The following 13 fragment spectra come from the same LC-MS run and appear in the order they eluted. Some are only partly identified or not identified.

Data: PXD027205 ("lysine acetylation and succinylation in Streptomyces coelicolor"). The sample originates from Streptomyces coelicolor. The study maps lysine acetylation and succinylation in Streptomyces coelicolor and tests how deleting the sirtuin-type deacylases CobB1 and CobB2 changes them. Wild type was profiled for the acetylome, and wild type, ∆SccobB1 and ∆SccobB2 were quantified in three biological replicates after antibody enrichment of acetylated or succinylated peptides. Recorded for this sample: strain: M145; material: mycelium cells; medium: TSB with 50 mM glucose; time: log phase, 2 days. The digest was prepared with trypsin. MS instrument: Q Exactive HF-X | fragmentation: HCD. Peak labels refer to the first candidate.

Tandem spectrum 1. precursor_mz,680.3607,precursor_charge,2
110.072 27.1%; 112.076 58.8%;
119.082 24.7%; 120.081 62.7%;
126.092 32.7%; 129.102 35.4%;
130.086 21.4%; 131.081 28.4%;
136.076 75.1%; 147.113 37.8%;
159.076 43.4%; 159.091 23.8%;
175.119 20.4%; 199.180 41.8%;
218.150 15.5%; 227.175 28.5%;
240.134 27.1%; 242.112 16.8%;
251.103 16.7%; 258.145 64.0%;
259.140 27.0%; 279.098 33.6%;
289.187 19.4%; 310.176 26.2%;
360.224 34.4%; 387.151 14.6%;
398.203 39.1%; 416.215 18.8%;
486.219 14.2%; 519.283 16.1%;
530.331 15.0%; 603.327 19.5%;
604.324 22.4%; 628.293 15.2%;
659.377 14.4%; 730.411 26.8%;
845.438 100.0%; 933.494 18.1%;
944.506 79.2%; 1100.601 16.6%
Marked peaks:
  147.113 y1 +K
  218.150 y2 +A
  289.187 y3 +A
  360.224 y4 +A
  530.331 y6 +AV
  659.377 y7 +E
  730.411 y8 +A
  845.438 y9 +D
  944.506 y10 +V
  1100.601 y11 +K(+27.99)
  159.076 b2 +SA
  416.215 b4 +TK(+27.99)
  129.102 y1-H2O
  130.086 y1-NH3
  242.112 b3-H2O
  398.203 b4-H2O
  131.081 a2
  240.134 int TK(+27.99)-H2O
  258.145 int TK(+27.99)
  387.151 int DAEA
Interpretation: SATK(+27.99)VDAEAVAAAK
Estimated confidence: fairly high, 90%
PTMs: formylation on K4
Chemical formula: C57H98N16O22
Bonds covered: 11 of 13
Order taken from the database: S1-A2, A9-V10

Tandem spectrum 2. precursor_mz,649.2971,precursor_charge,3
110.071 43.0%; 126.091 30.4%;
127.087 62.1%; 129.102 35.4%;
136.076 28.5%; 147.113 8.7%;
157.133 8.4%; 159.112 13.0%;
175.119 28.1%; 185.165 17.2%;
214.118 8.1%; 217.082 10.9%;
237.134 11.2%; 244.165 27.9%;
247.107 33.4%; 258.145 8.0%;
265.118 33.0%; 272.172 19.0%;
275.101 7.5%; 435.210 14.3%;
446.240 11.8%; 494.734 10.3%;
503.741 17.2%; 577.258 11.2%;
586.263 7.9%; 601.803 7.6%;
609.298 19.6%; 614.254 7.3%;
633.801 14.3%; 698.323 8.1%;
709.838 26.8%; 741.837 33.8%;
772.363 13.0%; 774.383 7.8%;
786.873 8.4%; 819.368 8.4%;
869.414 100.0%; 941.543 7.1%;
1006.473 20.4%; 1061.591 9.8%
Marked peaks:
  175.119 y1 +R
  446.240 y4 +AAE
  609.298 y5 +Y
  772.363 y6 +Y
  869.414 y7 +P
  435.210 y7 2+
  1006.473 y8 +H
  503.741 y8 2+
  577.258 y9 2+ +M(+15.99)
  633.801 y10 2+ +L
  698.323 y11 2+ +E
  741.837 y12 2+ +S
  494.734 y8-H2O 2+
  601.803 y10-CH4SO 2+
  709.838 y12-CH4SO 2+
  275.101 b2-H2O
  265.118 a2
  217.082 int SE
  258.145 int K(+42.01)S
  110.071 imm(H)
  126.091 imm(K(ac)-NH3)
  136.076 imm(Y)
Interpretation: EYK(+42.01)SELM(+15.99)HPYYAAER as its M+1 isotope
Estimated confidence: high, 99%
PTMs: acetylation on K3 and oxidation on M7
Chemical formula: C87H125N21O28S
Bonds covered: 10 of 14
Order taken from the database: E1-K3, A12-E14

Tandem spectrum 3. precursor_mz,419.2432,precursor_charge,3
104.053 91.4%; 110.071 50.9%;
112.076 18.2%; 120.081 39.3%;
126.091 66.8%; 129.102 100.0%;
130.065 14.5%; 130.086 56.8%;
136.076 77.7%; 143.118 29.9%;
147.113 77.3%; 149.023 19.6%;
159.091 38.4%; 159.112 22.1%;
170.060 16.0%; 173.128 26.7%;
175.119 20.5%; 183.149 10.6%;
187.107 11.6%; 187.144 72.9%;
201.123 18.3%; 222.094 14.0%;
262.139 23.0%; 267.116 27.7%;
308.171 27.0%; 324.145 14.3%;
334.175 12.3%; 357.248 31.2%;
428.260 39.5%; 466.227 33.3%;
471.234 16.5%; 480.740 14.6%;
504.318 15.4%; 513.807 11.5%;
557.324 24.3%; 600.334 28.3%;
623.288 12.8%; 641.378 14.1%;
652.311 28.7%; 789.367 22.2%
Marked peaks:
  147.113 y1 +K
  357.248 y3 +PI
  504.318 y4 +F
  641.378 y5 +H
  513.807 y9 2+
  557.324 y10 2+ +S
  129.102 y1-H2O
  130.086 y1-NH3
  110.071 imm(H)
  120.081 imm(F)
Interpretation: (+43.01)-VSGLSKHFPIK
Estimated confidence: medium, 70%
Other candidates: VSGLSK(+43.01)HFPIK (very low, 15%)

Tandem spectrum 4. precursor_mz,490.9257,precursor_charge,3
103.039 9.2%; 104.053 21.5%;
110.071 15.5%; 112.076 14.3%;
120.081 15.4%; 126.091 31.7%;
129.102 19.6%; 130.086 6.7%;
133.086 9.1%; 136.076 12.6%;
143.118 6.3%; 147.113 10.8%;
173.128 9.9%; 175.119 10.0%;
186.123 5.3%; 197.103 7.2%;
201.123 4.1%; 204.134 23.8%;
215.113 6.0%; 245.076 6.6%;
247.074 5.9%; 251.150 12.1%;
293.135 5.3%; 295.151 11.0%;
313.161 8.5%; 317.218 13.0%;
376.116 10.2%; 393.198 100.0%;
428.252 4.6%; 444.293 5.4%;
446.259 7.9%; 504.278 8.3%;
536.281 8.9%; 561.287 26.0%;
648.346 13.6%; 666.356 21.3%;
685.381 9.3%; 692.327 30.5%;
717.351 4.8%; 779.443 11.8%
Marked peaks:
  147.113 y1 +K
  204.134 y2 +G
  317.218 y3 +L
  446.259 y4 +E
  561.287 y5 +D
  692.327 y6 +M
  251.150 b2 +LH
  666.356 b6
  779.443 b7 +L
  129.102 y1-H2O
  130.086 y1-NH3
  186.123 y2-H2O
  428.252 y4-H2O
  648.346 b6-H2O
  376.116 int MDE
  104.053 imm(M)
  110.071 imm(H)
Interpretation: LHTK(+27.99)TGLMDELGK
Estimated confidence: fairly high, 90%
PTMs: formylation on K4
Chemical formula: C63H107N17O21S
Bonds covered: 8 of 12
Order taken from the database: L1-H2, T3-G6

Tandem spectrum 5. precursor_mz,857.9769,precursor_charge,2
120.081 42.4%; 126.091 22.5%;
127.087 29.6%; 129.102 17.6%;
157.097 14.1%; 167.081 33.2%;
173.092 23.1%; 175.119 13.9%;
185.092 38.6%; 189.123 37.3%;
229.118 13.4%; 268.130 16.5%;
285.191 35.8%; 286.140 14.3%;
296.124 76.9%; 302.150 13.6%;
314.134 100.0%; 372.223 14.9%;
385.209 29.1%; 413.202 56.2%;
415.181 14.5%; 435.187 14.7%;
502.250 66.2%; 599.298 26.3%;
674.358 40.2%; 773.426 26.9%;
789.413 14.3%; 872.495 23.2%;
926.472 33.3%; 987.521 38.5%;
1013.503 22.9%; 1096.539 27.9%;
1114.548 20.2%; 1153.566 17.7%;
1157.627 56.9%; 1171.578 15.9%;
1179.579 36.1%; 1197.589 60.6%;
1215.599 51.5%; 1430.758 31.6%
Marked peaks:
  175.119 y1 +R
  674.358 y7
  773.426 y8 +V
  872.495 y9 +V
  987.521 y10 +D
  1157.627 y12 +GI
  1430.758 y15 +SSV
  285.191 b2 +IK(+43.01)
  372.223 b3 +S
  286.140 int GID
  385.209 int VGID
Interpretation: IK(+43.01)SSVGIDVVGGNVATR
Estimated confidence: medium, 80%
Other candidates: (+43.01)-IKSSVGIDVVGGNVATR (very low, 5%)

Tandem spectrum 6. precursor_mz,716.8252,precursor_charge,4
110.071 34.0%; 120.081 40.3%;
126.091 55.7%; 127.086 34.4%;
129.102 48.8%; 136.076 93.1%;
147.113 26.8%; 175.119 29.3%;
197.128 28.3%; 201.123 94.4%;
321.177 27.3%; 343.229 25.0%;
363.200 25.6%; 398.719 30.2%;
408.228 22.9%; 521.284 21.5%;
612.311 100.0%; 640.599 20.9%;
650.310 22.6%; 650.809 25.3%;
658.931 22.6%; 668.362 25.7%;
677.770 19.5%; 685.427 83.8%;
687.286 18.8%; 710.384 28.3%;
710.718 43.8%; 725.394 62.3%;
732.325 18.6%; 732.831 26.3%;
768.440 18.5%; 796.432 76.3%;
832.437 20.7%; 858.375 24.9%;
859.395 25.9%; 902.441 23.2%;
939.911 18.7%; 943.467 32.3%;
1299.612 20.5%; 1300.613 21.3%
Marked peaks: nothing assigned
Interpretation: not identified

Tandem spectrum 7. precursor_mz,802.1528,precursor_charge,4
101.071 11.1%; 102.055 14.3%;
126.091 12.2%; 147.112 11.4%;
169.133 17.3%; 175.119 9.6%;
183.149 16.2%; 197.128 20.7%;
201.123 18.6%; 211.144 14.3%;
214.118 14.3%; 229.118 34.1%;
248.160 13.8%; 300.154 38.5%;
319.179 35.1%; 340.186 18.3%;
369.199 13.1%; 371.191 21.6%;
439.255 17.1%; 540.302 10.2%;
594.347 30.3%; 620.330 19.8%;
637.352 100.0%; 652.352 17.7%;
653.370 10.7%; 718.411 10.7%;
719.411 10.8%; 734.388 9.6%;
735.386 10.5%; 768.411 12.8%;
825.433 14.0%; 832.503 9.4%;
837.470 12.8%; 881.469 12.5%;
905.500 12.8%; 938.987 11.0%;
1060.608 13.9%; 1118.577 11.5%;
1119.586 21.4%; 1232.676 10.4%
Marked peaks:
  175.119 y1 +R
  369.199 y3 +HG
  637.352 y5 +PK(+43.01)
  319.179 y5 2+
  837.470 y7 +SI
  881.469 y16 2+
  938.987 y17 2+ +D
  197.128 b2 +VP
  439.255 b4 +LE
  540.302 b5 +T
  768.411 b7 +LD
  825.433 b8 +G
  620.330 y5-NH3
  169.133 a2
  183.149 int PL-CO
  201.123 int SI
  211.144 int PL
  229.118 int LD
  340.186 int PLE
  101.071 imm(Q)
  102.055 imm(E)
Interpretation: VPLETLDGM(+15.99)EEVDIRPGTQSGQSIPK(+43.01)HGR
Estimated confidence: low, 40%

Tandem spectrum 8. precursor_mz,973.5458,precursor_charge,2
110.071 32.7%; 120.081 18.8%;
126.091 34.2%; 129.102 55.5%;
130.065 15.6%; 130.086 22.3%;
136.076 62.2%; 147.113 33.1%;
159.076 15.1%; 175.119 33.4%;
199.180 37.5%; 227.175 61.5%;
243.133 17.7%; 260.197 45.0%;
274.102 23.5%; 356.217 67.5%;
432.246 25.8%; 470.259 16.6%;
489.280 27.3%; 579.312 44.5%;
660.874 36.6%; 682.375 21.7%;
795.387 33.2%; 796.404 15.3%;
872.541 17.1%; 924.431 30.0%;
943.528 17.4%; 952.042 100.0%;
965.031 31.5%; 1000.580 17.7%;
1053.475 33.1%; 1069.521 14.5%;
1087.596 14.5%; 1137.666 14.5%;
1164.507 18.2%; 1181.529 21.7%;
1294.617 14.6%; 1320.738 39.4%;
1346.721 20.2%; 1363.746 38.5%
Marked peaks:
  175.119 y1 +R
  489.280 y4 +SLN
  1000.580 y8
  1363.746 y11 +PEH
  682.375 y11 2+
  227.175 b2 +IL
  356.217 b3 +E
  1346.721 y11-NH3
  199.180 a2
  965.031 parent-NH3 2+
  470.259 int LELN
  110.071 imm(H)
Interpretation: ILELNPEHQLVK(+43.01)SLNR
Estimated confidence: medium, 70%

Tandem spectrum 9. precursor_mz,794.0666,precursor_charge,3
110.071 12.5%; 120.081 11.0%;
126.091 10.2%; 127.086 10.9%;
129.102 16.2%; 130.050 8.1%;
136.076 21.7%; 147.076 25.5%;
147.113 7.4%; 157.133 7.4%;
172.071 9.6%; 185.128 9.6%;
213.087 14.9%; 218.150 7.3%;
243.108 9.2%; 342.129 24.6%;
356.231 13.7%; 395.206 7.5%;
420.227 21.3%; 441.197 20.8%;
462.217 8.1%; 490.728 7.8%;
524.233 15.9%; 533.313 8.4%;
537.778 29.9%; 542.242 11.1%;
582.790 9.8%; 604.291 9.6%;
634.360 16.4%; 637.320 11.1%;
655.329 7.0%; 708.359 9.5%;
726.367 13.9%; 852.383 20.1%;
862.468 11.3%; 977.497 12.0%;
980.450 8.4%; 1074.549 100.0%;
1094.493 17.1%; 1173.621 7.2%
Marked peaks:
  147.113 y1 +K
  218.150 y2 +A
  420.227 y4 +AM
  533.313 y5 +I
  634.360 y6 +T
  862.468 y8 +EV
  977.497 y9 +D
  1074.549 y10 +P
  537.778 y10 2+
  1173.621 y11 +V
  185.128 b2 +LA
  462.217 b8 2+
  980.450 b9 +G
  490.728 b9 2+
  1094.493 b10 +N
  604.291 b11 2+ +L
  129.102 y1-H2O
  157.133 a2
  172.071 int GN
  213.087 int PD
  243.108 int NAG
  342.129 int PDE
  441.197 int VPDE
  542.242 int PDEVT
  655.329 int PDEVTI
  136.076 imm(Y)
Interpretation: LAK(+27.99)SYM(+15.99)NAGNLVPDEVTIAMAK
Estimated confidence: medium, 65%
Other candidates: LAKS(+27.99)YM(+15.99)NAGNLVPDEVTIAMAK (very low, 10%)

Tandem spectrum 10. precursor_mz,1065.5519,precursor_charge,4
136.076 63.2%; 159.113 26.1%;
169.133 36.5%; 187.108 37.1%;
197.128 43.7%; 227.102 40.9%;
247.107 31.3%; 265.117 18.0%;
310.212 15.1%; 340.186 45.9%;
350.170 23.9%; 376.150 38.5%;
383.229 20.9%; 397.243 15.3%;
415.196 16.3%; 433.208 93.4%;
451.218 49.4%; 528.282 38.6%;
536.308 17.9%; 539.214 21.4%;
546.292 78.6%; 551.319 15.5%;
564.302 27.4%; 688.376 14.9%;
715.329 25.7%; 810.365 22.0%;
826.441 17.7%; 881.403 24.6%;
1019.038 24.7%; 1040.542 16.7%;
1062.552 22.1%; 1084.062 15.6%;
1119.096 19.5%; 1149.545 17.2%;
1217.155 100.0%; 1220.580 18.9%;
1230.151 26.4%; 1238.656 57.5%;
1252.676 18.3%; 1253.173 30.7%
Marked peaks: nothing assigned
Interpretation: unknown

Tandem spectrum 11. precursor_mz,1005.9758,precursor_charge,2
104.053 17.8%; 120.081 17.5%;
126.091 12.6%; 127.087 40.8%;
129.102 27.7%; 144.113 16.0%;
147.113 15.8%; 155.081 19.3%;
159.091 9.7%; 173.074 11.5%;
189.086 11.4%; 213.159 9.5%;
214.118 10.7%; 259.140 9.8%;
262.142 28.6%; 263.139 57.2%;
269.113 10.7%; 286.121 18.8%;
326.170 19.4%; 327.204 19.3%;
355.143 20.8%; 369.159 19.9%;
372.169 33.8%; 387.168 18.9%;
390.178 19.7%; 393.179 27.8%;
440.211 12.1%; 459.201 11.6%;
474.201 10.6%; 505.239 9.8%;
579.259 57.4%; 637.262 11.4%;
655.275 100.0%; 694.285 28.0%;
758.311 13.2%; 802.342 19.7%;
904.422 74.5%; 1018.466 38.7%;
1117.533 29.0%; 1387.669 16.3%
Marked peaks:
  147.113 y1 +K
  262.142 y2 +D
  393.179 y3 +M
  579.259 y4 +W
  694.285 y5 +D
  904.422 y7 +PL
  1018.466 y8 +N
  1117.533 y9 +V
  1387.669 y12 +GNV
  390.178 b3 +MSK(+43.01)
  129.102 y1-H2O
  372.169 b3-H2O
  459.201 b4-H2O
  214.118 int NV
  259.140 int SK(+43.01)
  326.170 int PLD
  440.211 int NPLD
  758.311 int PLDWMD
  104.053 imm(M)
  120.081 imm(F)
  159.091 imm(W)
Interpretation: MSK(+43.01)SFGNVVNPLDWMDK
Estimated confidence: fairly high, 90%
PTMs: carbamylation on K3
Chemical formula: C88H135N23O27S2
Bonds covered: 10 of 16
Order taken from the database: M1-K3, S4-F5, G6-V8, P11-L12

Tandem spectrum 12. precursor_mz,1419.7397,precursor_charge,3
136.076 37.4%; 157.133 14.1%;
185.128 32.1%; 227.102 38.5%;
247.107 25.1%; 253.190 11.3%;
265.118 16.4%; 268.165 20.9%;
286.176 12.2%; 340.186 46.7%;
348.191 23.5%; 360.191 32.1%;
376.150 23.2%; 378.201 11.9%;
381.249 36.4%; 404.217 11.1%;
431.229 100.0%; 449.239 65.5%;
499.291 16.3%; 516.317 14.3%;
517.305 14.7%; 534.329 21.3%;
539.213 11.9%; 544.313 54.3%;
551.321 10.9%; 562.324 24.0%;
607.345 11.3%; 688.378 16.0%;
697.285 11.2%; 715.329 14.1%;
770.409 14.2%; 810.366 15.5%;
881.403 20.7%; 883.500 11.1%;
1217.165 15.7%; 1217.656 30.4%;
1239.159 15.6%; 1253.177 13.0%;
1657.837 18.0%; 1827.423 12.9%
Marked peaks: nothing assigned
Interpretation: unassigned

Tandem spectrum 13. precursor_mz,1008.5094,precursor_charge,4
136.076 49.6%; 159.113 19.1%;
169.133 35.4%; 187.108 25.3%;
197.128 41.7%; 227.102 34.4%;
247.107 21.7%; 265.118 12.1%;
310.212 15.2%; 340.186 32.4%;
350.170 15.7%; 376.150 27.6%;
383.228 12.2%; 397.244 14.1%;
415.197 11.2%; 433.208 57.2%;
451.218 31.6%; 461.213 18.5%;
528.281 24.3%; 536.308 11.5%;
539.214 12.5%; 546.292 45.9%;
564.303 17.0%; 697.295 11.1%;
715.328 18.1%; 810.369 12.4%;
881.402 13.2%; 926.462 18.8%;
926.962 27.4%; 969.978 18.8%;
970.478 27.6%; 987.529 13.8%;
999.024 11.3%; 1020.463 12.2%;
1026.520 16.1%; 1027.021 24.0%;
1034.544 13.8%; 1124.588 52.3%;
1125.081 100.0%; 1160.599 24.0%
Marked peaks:
  461.213 y4
  1020.463 y8
  926.462 y15 2+
  969.978 y16 2+ +S
  1026.520 y17 2+ +I
  1124.588 y19 2+ +PV
  187.108 b2 +SV
  350.170 b3 +Y
  451.218 b4 +T
  564.303 b5 +L
  433.208 b4-H2O
  546.292 b5-H2O
  159.113 a2
  536.308 a5
  310.212 int PVI
  340.186 int LPE
  376.150 int PYD
  397.244 int PVIS
  539.214 int PYDY
  715.328 int PELPYD
  136.076 imm(Y)
  926.962 y15 2+ iso1
  970.478 y16 2+ iso1
  1027.021 y17 2+ iso1
  1125.081 y19 2+ iso1
Interpretation: SVYTLPELPYDYSALAPVISPEIIELHHDK(+42.01)HHAAY
Estimated confidence: fairly high, 90%
PTMs: acetylation on K30
Chemical formula: C188H276N44O55
Bonds covered: 10 of 34
Order taken from the database: S1-V2, P6-A16, P17-V18, P21-H27, H28-H31, H32-Y35